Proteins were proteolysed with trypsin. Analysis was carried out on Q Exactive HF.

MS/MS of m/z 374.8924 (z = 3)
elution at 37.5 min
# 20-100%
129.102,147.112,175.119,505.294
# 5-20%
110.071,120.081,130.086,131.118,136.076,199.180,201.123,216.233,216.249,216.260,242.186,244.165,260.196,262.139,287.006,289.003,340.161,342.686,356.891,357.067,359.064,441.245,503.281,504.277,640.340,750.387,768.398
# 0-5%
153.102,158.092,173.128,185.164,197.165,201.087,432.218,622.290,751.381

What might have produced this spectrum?
IKLQHENLK (0.99)

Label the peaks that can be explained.
imm(H) (110.07), y1-H2O (129.10), y1-NH3 (130.09), y1 (147.11), b2 (242.19), y2 (260.20), y7++ (441.25), y4 (503.28), y8++ (505.29), y5 (640.34), y6-H2O (750.39), y6 (768.40)